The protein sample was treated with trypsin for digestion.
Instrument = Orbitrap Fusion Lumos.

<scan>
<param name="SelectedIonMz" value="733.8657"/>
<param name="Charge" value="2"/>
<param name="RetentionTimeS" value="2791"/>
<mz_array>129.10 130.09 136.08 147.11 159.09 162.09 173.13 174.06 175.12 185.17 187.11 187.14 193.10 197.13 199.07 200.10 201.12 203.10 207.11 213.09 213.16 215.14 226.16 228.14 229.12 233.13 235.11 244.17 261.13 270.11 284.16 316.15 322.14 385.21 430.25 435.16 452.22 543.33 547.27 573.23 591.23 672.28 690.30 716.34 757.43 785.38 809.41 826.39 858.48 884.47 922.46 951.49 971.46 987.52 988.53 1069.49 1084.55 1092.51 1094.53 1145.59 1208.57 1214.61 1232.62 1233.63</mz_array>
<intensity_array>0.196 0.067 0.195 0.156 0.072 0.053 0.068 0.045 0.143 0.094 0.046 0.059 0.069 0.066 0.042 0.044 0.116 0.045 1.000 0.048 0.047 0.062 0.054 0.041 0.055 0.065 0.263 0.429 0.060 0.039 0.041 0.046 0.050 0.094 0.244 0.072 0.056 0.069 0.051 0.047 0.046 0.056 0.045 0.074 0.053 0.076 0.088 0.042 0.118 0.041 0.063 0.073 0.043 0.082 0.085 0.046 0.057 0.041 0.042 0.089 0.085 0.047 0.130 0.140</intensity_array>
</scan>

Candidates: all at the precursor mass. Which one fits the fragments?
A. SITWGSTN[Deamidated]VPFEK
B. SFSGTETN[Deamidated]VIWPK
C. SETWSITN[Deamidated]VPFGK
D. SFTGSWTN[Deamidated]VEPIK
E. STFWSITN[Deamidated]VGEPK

Which one? B, SFSGTETN[Deamidated]VIWPK.

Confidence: highly likely, 95%
Fragment matches: 147.11 [y1], 244.17 [y2], 430.25 [y3], 543.33 [y4], 757.43 [y6], 858.48 [y7], 987.52 [y8], 1145.59 [y10], 1232.62 [y11], 235.11 [b2], 322.14 [b3], 129.10 [y1-H2O], 130.09 [y1-NH3], 226.16 [y2-H2O], 1214.61 [y11-H2O], 207.11 [a2], 185.17 [internal VI-CO], 213.16 [internal VI], 316.15 [internal TN[Deamidated]V], 159.09 [immonium W], 988.53 [y8 isotope], 1233.63 [y11 isotope]